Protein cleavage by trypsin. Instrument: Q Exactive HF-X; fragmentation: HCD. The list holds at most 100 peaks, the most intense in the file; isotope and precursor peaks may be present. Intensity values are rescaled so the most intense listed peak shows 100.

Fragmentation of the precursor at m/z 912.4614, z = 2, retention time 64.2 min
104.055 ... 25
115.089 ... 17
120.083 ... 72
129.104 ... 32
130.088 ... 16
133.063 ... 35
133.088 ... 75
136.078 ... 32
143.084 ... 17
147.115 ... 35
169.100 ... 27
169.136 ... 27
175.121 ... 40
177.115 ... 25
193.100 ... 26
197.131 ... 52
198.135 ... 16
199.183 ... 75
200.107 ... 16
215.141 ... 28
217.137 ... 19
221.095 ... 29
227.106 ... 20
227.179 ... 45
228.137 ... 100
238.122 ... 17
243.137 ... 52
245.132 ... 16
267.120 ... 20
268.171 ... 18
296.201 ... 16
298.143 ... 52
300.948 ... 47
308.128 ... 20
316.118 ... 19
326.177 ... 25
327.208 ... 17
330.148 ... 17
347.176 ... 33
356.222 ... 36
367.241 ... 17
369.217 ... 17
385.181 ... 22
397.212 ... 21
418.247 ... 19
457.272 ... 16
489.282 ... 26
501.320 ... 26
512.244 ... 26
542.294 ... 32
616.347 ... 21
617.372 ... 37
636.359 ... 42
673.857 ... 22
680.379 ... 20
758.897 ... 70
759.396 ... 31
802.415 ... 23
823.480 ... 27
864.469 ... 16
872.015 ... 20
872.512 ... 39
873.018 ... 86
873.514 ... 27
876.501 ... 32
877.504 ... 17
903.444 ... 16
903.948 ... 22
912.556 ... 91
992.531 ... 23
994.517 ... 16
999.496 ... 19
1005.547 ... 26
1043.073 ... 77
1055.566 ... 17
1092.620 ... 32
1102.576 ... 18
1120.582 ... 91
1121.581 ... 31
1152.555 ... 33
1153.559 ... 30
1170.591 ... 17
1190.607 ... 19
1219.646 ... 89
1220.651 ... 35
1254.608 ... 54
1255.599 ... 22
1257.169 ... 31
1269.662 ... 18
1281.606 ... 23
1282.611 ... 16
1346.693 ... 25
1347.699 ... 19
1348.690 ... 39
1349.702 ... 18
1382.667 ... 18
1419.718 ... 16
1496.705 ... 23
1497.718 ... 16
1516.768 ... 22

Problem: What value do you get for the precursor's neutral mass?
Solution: Neutral mass: 1822.908 Da; formula: (m/z − 1.00728) × 2.

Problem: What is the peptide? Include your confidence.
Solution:
#1 GYSPAEVDEFLDNVIR (confident, 99%)

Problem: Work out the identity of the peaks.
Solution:
| m/z | ion |
|---|---|
| 120.083 | Imm-F |
| 136.078 | Imm-Y |
| 175.121 | y1 |
| 193.100 | a2 |
| 221.095 | b2 |
| 298.143 | int(PAE) |
| 308.128 | b3 |
| 327.208 | int(NVI) |
| 397.212 | int(PAEV) |
| 501.320 | y4 |
| 512.244 | int(PAEVD) |
| 616.347 | y5 |
| 758.897 | y13++ |
| 759.396 | y13++ iso1 |
| 802.415 | y14++ |
| 876.501 | y7 |
| 877.504 | y7 iso1 |
| 903.444 | p-H2O++ |
| 903.948 | p-NH3++ |
| 1005.547 | y8 |
| 1102.576 | y9-H2O |
| 1120.582 | y9 |
| 1121.581 | y9 iso1 |
| 1219.646 | y10 |
| 1220.651 | y10 iso1 |
| 1348.690 | y11 |
| 1349.702 | y11 iso1 |
| 1419.718 | y12 |
| 1516.768 | y13 |

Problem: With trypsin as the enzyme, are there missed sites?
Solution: There are none.

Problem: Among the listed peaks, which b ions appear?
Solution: b2 and b3.

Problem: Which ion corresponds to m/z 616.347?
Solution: It is y5 at m/z 616.347: the last 5 residues (DNVIR), charge 1+.

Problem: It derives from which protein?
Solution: Cell cycle protein GpsB (gpsB, A0AAW8RD14, Carnobacterium divergens), residues 22 to 37; number of other genes with the same peptide: 1.